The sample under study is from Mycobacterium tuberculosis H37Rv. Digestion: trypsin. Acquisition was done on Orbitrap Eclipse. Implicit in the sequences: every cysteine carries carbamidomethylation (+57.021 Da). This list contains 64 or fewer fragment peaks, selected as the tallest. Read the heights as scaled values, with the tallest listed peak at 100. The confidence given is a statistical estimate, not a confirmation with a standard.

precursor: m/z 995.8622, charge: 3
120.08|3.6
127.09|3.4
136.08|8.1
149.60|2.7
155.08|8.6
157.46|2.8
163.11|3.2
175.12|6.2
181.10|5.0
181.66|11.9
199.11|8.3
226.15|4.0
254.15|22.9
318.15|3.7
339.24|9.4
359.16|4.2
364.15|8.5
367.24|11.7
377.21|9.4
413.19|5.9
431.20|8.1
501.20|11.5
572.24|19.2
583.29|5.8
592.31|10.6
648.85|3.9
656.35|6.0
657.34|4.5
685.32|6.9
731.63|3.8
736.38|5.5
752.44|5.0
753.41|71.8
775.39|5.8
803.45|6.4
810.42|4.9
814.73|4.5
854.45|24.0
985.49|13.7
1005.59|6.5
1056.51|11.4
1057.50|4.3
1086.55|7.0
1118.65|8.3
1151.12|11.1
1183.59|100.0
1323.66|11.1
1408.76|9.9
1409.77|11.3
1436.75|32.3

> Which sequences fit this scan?
[-17.0265]-QPYEALGGTRPGLIPGVIPTMTPPPGMVR (confident)

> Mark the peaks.
y1 = 175.12, y6 = 656.35, y7 = 753.41, y7^2 = 377.21, y8 = 854.45, y9 = 985.49, y10 = 1086.55, y11 = 1183.59, y11^2 = 592.31, y12^2 = 648.85, y23^2 = 1151.12, b4 = 501.20, b5 = 572.24, b6 = 685.32, b10 = 1056.51, b13 = 1323.66, b14 = 1436.75, y7-NH3 = 736.38, y11-H2O^2 = 583.29, a2 = 181.10, a14 = 1408.76, int. PG-CO = 127.09, int. PG = 155.08, int. PT = 199.11, int. PGV = 254.15, int. YEA = 364.15, int. IPGV = 367.24, int. PTMT = 431.20, immonium Y = 136.08, a14 iso1 = 1409.77